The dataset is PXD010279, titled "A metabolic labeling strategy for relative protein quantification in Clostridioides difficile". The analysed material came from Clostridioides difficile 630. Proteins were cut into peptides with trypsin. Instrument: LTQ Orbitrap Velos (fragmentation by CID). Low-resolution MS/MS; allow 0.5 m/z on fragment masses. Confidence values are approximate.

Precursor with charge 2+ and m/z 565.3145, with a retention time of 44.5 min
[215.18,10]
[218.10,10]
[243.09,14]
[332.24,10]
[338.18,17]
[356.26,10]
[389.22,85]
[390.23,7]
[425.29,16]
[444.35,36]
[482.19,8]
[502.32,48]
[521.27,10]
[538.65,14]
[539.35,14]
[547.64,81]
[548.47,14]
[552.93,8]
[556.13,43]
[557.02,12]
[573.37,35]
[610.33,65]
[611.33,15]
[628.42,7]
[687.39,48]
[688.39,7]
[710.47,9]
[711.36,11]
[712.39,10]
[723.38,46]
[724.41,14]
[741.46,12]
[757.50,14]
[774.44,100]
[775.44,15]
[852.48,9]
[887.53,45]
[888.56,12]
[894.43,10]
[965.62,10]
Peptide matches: {"ELLSNALGNAK": "99%"}
PTMs: none
Calculated monoisotopic mass: 1128.6139 Da
Precursor mass error: +0.5 ppm
Matched intensity: 78%
Backbone bonds with an ion: 8 of 10
Neutral mass: 1128.614 Da
Annotation: 215.18 -> a2 | 218.10 -> y2 | 243.09 -> b2 | 332.24 -> y3 | 338.18 -> b3-H2O | 356.26 -> b3 | 389.22 -> y4 | 390.23 -> y4 M+1 | 425.29 -> b4-H2O | 444.35 -> y9++ | 502.32 -> y5 | 539.35 -> b5-H2O | 556.13 -> precursor-H2O++ | 573.37 -> y6 | 610.33 -> b6-H2O | 628.42 -> b6 | 687.39 -> y7 | 688.39 -> y7 M+1 | 723.38 -> b7-H2O | 741.46 -> b7 | 757.50 -> y8-NH3 | 774.44 -> y8 | 775.44 -> y8 M+1 | 887.53 -> y9 | 888.56 -> y9 M+1 | 894.43 -> b9-H2O | 965.62 -> b10-H2O